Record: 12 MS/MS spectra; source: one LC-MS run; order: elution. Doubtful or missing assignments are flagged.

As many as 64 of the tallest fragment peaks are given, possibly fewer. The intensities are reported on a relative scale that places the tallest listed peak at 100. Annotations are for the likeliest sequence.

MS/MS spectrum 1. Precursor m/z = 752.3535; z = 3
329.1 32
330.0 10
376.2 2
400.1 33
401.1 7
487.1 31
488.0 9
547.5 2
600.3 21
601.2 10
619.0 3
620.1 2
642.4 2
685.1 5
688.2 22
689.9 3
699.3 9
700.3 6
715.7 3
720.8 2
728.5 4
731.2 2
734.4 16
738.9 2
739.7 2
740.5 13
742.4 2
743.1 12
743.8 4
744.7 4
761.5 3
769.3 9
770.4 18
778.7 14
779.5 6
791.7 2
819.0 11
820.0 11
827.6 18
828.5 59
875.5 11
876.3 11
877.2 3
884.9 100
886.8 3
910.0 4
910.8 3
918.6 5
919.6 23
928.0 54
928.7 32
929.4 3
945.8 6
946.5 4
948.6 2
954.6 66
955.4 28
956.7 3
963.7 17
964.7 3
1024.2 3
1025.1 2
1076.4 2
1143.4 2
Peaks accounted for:
m/z 329.1: y3
m/z 400.1: y4
m/z 487.1: y5
m/z 600.3: y6
m/z 699.3: y7
m/z 770.4: y8
m/z 1143.4: y12
m/z 642.4: b11(2+)
m/z 743.1: b13(2+)
m/z 778.7: b14(2+)
m/z 827.6: b15(2+)
m/z 928.0: b17(2+)
m/z 963.7: b18(2+)
m/z 769.3: b14-H2O(2+)
m/z 875.5: b16-H2O(2+)
m/z 954.6: b18-H2O(2+)
m/z 401.1: y4 isotope
m/z 488.0: y5 isotope
Proposed peptides:
1) (+229.16)-AC(+57.02)SAC(+57.02)SGTSGDNSAVISAPGR picked at isotope +1, 0.90
2) (+229.16)-AC(+57.02)SAC(+57.02)SGTSGDN(+0.98)SAVISAPGR, 0.10
A deamidated peptide is hard to tell from a heavier isotope of the unmodified one.
Modified residues: a TMT 6/10/11-plex tag on the N-terminus, carbamidomethylation on C2 and carbamidomethylation on C5
Intensity explained: 45%
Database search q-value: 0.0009
Organism: Mus musculus
Residues the ladder does not order: A1-S9, G10-D11, N12-S13, P19-R21

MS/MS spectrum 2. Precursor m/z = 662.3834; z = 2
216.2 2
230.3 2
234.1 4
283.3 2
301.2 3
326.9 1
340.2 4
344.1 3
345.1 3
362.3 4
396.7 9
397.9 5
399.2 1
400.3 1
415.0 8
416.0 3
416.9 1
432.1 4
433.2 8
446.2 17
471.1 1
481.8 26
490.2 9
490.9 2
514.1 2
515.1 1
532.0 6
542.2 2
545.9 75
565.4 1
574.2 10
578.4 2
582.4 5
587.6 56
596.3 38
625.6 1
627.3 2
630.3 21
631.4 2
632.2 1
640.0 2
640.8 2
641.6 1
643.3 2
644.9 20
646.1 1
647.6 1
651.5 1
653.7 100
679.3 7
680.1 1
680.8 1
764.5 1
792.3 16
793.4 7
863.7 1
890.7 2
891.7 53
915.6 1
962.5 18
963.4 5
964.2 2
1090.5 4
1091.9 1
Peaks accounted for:
m/z 234.1: y2
m/z 362.3: y3
m/z 433.2: y4
m/z 532.0: y5
m/z 542.2: b3
m/z 679.3: b4
m/z 792.3: b5
m/z 396.7: b5(2+)
m/z 446.2: b6(2+)
m/z 962.5: b7
m/z 481.8: b7(2+)
m/z 1090.5: b8
m/z 545.9: b8(2+)
m/z 596.3: b9(2+)
m/z 344.1: y3-H2O
m/z 345.1: y3-NH3
m/z 415.0: y4-H2O
m/z 653.7: precursor-H2O(2+)
m/z 793.4: b5 isotope
Proposed peptides:
1) (+229.16)-LQAHLVAQTN, 0.99
Modified residues: a TMT 6/10/11-plex tag on the N-terminus
Intensity explained: 59%
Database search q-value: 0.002
Residues the ladder does not order: L1-A3

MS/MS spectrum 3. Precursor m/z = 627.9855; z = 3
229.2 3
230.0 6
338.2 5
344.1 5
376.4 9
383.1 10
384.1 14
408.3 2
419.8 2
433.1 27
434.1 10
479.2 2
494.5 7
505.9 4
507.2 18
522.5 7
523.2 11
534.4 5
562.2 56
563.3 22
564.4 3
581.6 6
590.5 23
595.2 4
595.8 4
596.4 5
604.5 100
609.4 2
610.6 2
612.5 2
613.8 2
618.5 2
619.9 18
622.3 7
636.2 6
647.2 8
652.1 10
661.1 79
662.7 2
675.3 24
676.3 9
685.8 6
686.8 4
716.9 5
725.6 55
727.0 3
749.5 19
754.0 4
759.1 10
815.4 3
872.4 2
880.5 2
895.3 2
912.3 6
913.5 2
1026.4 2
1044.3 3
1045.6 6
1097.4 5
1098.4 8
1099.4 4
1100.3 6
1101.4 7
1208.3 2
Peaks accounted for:
m/z 376.4: y1
m/z 433.1: y2
m/z 562.2: y3
m/z 675.3: y4
m/z 338.2: y4(2+)
m/z 505.9: y7(2+)
m/z 534.4: y8(2+)
m/z 815.4: b5
m/z 872.4: b6
m/z 1044.3: b8
m/z 523.2: b8(2+)
m/z 604.5: b9(2+)
m/z 661.1: b10(2+)
m/z 725.6: b11(2+)
m/z 754.0: b12(2+)
m/z 749.5: y12-H2O(2+)
m/z 1026.4: b8-H2O
m/z 652.1: b10-H2O(2+) or b10-NH3(2+)
m/z 434.1: y2 isotope
m/z 563.3: y3 isotope
m/z 676.3: y4 isotope
Proposed peptides:
1) (+229.16)-HFDADGN(+0.98)GYIEGK(+229.16), 0.98
Modified residues: a TMT 6/10/11-plex tag on the N-terminus, deamidation on N7 and a TMT 6/10/11-plex tag on K13
Intensity explained: 65%
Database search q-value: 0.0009
Residues the ladder does not order: H1-D5, N7-G8

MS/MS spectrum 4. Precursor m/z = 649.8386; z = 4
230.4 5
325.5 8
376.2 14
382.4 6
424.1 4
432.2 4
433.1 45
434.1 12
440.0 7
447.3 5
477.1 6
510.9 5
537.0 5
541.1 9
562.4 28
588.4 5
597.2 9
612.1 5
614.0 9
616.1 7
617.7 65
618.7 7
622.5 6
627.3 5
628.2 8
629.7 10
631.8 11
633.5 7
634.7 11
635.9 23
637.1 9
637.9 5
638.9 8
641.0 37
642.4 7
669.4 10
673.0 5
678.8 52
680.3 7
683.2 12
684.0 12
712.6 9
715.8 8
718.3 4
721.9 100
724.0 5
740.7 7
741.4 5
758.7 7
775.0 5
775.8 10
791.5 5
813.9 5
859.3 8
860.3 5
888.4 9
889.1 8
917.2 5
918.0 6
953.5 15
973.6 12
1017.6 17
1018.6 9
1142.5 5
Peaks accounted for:
m/z 376.2: y1
m/z 433.1: y2
m/z 562.4: y3
m/z 859.3: y13(2+)
m/z 973.6: y15(2+)
m/z 424.1: b2
m/z 382.4: b5(2+)
m/z 541.1: b8(2+)
m/z 683.2: b10(2+)
m/z 775.8: b12(2+)
m/z 888.4: b14(2+)
m/z 635.9: b15(3+)
m/z 1017.6: b16(2+)
m/z 678.8: b16(3+)
m/z 721.9: b17(3+)
m/z 434.1: y2 isotope
Proposed peptides:
1) (+229.16)-GHLLLDSDERPSPEEEEGK(+229.16) picked at isotope +1, 0.99
Modified residues: a TMT 6/10/11-plex tag on the N-terminus and a TMT 6/10/11-plex tag on K19
Intensity explained: 46%
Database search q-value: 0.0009
Residues the ladder does not order: G1-H2, S7-D8, E9-R10, P11-S12, P13-E14

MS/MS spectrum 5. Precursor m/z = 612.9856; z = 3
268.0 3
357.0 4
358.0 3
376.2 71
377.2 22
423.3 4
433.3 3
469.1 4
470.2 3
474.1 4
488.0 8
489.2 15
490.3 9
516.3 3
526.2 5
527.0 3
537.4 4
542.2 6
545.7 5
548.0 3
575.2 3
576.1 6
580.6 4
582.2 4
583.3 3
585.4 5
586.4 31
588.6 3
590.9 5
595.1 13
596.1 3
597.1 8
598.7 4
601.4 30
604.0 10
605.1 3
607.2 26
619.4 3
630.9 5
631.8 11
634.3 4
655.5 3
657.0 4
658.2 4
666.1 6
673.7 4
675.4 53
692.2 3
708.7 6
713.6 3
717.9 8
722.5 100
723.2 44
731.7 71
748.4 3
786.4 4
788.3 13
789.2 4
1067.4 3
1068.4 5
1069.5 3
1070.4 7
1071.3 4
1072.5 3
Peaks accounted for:
m/z 376.2: y1
m/z 489.2: y2
m/z 576.1: y3
m/z 748.4: y5
m/z 788.3: b5
m/z 631.8: b10(2+)
m/z 731.7: b12(2+)
m/z 722.5: b12-H2O(2+)
m/z 607.2: precursor-H2O(3+)
m/z 377.2: y1 isotope
m/z 789.2: b5 isotope
Proposed peptides:
1) (+229.16)-LEGQMGEDGN(+0.98)SIK(+229.16), 0.90
Modified residues: a TMT 6/10/11-plex tag on the N-terminus, deamidation on N10 and a TMT 6/10/11-plex tag on K13
Intensity explained: 47%
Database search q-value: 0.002
Residues the ladder does not order: L1-M5, G6-D8, G9-N10

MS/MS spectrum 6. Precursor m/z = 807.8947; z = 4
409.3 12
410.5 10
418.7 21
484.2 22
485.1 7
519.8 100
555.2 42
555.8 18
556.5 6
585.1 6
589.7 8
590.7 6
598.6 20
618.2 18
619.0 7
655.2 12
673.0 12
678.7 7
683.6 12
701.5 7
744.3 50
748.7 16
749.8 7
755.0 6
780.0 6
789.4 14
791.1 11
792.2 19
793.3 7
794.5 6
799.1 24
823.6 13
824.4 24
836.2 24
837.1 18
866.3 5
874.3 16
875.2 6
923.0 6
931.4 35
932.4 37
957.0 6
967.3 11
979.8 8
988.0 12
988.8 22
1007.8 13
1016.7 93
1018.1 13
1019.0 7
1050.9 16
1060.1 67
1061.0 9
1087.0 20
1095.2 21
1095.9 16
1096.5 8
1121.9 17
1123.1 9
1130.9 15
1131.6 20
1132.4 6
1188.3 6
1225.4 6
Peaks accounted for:
m/z 874.3: y15(2+)
m/z 931.4: y16(2+)
m/z 988.0: y17(2+)
m/z 1016.7: y18(2+)
m/z 1060.1: y19(2+)
m/z 1095.9: y20(2+)
m/z 967.3: b7
m/z 519.8: b8(2+)
Proposed peptides:
1) (+229.16)-TIGATYMAASGLNTAQC(+57.02)QEGGHPQEHLR picked at isotope +1, 0.90
Modified residues: a TMT 6/10/11-plex tag on the N-terminus and carbamidomethylation on C17
Intensity explained: 31%
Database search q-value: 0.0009
Organism: Mus musculus
Residues the ladder does not order: T1-M7, T14-R28

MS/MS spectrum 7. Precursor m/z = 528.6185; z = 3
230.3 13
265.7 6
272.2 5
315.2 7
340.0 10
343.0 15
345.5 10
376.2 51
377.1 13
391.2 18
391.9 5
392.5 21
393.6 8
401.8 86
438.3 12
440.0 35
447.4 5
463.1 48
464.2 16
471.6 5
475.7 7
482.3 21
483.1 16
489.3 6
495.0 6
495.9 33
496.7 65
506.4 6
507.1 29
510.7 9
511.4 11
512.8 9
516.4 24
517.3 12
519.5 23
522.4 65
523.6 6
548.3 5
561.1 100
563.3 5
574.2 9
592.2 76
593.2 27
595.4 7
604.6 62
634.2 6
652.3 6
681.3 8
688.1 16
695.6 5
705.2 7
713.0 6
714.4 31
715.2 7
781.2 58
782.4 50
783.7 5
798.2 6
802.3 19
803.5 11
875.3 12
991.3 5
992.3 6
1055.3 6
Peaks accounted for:
m/z 376.2: y1
m/z 463.1: y2
m/z 592.2: y3
m/z 705.2: y4
m/z 802.3: y5
m/z 401.8: y5(2+)
m/z 475.7: y6(2+)
m/z 634.2: b3
m/z 781.2: b4
m/z 391.2: b4(2+)
m/z 440.0: b5(2+)
m/z 991.3: b6
m/z 496.7: b6(2+)
m/z 561.1: b7(2+)
m/z 604.6: b8(2+)
m/z 574.2: y3-H2O
m/z 522.4: precursor-H2O(3+)
m/z 464.2: y2 isotope
m/z 593.2: y3 isotope
m/z 803.5: y5 isotope
Proposed peptides:
1) (+229.16)-M(+15.99)PC(+57.02)FPIESK(+229.16) picked at isotope +1, 0.99
Modified residues: a TMT 6/10/11-plex tag on the N-terminus, oxidation on M1, carbamidomethylation on C3 and a TMT 6/10/11-plex tag on K9
Intensity explained: 60%
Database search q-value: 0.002
Organism: Mus musculus
Residues the ladder does not order: M1-C3

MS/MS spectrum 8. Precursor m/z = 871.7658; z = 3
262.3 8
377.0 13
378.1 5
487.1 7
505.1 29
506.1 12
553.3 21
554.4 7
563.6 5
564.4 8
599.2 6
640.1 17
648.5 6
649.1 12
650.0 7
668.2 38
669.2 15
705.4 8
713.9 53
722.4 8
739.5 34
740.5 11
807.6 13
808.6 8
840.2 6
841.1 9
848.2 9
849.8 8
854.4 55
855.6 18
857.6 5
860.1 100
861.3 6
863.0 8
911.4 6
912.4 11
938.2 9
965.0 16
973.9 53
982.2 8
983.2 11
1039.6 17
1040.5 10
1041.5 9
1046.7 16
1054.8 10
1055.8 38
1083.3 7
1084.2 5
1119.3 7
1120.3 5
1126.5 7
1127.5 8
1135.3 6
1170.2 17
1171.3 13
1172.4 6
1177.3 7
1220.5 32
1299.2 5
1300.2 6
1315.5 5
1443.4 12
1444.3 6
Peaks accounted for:
m/z 377.0: y3
m/z 505.1: y4
m/z 668.2: y5
m/z 854.4: y7
m/z 982.2: y8
m/z 1083.3: y9
m/z 1170.2: y10
m/z 553.3: b3
m/z 640.1: b4
m/z 911.4: b7
m/z 1039.6: b8
m/z 1126.5: b9
m/z 1443.4: b12
m/z 973.9: b17(2+)
m/z 1054.8: b18(2+)
m/z 1220.5: b21(2+)
m/z 487.1: y4-H2O
m/z 807.6: b14-H2O(2+)
m/z 739.5: b5 or y6
m/z 938.2: b16(2+) or y17(2+)
m/z 506.1: y4 isotope
m/z 554.4: b3 isotope
m/z 669.2: y5 isotope
m/z 855.6: y7 isotope
m/z 1040.5: b8 isotope
m/z 1084.2: y9 isotope
m/z 1171.3: y10 isotope
m/z 1444.3: b12 isotope
Proposed peptides:
1) (+229.16)-PLISVTAQSSTESTQDAYQDSR, 0.99
Modified residues: a TMT 6/10/11-plex tag on the N-terminus
Intensity explained: 52%
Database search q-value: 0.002
Residues the ladder does not order: P1-I3, V5-A7, S10-E12, D16-A17, D20-S21

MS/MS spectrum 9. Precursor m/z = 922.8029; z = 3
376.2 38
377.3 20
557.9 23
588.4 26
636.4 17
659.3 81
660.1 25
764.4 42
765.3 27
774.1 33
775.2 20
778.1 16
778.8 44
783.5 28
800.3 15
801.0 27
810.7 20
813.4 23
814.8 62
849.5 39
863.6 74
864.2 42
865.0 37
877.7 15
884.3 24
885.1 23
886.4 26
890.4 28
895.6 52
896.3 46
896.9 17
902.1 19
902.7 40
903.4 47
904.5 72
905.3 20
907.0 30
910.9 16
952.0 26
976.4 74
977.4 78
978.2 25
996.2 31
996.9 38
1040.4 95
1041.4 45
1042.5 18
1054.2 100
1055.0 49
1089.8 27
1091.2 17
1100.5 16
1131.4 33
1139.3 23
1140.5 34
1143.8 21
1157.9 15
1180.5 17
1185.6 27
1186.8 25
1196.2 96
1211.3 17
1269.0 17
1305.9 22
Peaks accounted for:
m/z 376.2: y1
m/z 588.4: y3
m/z 659.3: y4
m/z 774.1: y5
m/z 903.4: y6
m/z 1040.4: y7
m/z 1139.3: y8
m/z 895.6: y14(2+)
m/z 952.0: y15(2+)
m/z 1131.4: y18(2+)
m/z 636.4: b3
m/z 764.4: b4
m/z 976.4: b6
m/z 778.8: b11(2+)
m/z 863.6: b13(2+)
m/z 996.9: b15(2+)
m/z 1054.2: b16(2+)
m/z 1089.8: b17(2+)
m/z 886.4: y6-NH3 or y14-H2O(2+)
m/z 660.1: y4 isotope
m/z 765.3: b4 isotope
m/z 775.2: y5 isotope
m/z 1041.4: y7 isotope
Proposed peptides:
1) (+229.16)-FQMQVLPQC(+57.02)GHAVHEDAPDK(+229.16) picked at isotope +1, 0.75
2) (+229.16)-FQMQ(+0.98)VLPQC(+57.02)GHAVHEDAPDK(+229.16), 0.20
A deamidated peptide is hard to tell from a heavier isotope of the unmodified one.

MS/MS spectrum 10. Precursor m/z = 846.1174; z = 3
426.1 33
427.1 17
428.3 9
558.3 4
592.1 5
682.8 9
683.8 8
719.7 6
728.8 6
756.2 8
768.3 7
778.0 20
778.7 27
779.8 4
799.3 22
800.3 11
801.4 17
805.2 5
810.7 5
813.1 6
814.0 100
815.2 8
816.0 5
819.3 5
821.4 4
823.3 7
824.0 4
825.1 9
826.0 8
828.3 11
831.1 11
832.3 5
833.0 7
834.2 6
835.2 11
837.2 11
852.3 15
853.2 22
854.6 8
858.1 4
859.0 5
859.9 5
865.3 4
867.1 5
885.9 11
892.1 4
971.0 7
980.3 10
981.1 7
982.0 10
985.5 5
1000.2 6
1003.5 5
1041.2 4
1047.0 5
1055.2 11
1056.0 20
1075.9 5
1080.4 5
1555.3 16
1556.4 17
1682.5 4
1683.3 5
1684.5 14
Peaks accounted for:
m/z 426.1: y4
m/z 852.3: y9
m/z 980.3: y10
m/z 558.3: b3
m/z 799.3: b5
m/z 778.0: b12(2+)
m/z 1055.2: b18(2+)
m/z 835.2: y9-NH3
m/z 833.0: b13-H2O(2+)
m/z 982.0: b17-H2O(2+)
m/z 800.3: b5 isotope
m/z 981.1: y10 isotope
Proposed peptides:
1) (+229.16)-SLQQLPSQAC(+57.02)LVQPSGGQPPGR picked at isotope +2, 0.55

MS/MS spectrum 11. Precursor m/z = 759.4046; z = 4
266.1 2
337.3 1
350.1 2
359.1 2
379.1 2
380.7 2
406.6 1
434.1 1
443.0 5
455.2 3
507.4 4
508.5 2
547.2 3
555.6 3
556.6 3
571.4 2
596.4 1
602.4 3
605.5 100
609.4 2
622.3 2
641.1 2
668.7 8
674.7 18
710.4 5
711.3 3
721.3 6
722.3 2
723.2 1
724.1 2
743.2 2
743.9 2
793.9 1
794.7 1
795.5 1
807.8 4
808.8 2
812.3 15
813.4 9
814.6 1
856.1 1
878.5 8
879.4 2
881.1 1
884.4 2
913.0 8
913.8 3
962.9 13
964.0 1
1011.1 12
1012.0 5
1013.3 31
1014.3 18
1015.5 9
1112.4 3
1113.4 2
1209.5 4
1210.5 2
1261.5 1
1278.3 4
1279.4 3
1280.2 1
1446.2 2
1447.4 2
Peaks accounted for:
m/z 1112.4: y11
m/z 556.6: y11(2+)
m/z 1209.5: y12
m/z 605.5: y12(2+)
m/z 710.4: y14(2+)
m/z 878.5: y18(2+)
m/z 913.8: y19(2+)
m/z 962.9: y20(2+)
m/z 1011.1: y21(2+)
m/z 721.3: b5
m/z 1013.3: b7
m/z 555.6: b8(2+)
m/z 807.8: b14(2+)
m/z 913.0: b16(2+)
m/z 622.3: a4
m/z 722.3: b5 isotope
m/z 1014.3: b7 isotope
m/z 1113.4: y11 isotope
m/z 1210.5: y12 isotope
Proposed peptides:
1) (+229.16)-EPPPAYEPPAPAPAPLPPPSAPSVQSSR picked at isotope +1, 0.90
Modified residues: a TMT 6/10/11-plex tag on the N-terminus
Intensity explained: 62%
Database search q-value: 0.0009
Residues the ladder does not order: E1-A5, Y6-E7, P11-A14, P15-L16, P18-R28

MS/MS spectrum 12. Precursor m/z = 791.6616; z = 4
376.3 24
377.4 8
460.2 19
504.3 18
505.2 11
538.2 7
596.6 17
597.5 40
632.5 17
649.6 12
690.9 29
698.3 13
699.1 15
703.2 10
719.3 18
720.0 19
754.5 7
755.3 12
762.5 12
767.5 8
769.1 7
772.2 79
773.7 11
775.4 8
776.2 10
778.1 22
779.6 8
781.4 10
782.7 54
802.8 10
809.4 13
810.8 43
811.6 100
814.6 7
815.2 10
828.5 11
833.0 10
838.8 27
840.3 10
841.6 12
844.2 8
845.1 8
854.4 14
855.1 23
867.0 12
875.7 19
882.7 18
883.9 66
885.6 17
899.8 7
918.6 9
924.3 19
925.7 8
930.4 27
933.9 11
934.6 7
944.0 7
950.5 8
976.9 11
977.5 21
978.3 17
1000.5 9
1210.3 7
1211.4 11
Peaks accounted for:
m/z 376.3: y1
m/z 504.3: y2
m/z 632.5: y3
m/z 703.2: y4
m/z 810.8: y12(2+)
m/z 854.4: y13(2+)
m/z 933.9: y15(2+)
m/z 976.9: y16(2+)
m/z 460.2: b2
m/z 840.3: b6
m/z 772.2: b14(2+)
m/z 950.5: y6-NH3
m/z 811.6: b15-H2O(2+)
m/z 377.4: y1 isotope
Proposed peptides:
1) (+229.16)-MVPPDAPSSVSTGSPQPPSFTYAQQK(+229.16) picked at isotope +1, 0.99
Modified residues: a TMT 6/10/11-plex tag on the N-terminus and a TMT 6/10/11-plex tag on K26
Intensity explained: 32%
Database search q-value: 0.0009
Organism: Mus musculus
Residues the ladder does not order: M1-V2, P3-A6, P7-V10, T12-G13, P15-Y22

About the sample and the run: Species in the dataset: Homo sapiens and Mus musculus. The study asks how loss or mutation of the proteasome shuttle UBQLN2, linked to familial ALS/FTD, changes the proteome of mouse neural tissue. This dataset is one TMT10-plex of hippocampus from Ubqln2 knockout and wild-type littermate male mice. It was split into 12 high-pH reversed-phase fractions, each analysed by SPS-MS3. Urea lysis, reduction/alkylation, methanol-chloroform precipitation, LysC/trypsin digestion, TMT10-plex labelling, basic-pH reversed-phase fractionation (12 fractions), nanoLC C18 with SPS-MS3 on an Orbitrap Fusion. Conditions of this sample: material: hippocampus; tmt channels: Ubqln2 knockout and wild type littermates mixed; method: TMT10-plex SPS-MS3, Orbitrap Fusion; fraction: 9. For digestion, trypsin was used. Fragmentation mode: CID. The fragment scans are low resolution (about ±0.5 m/z).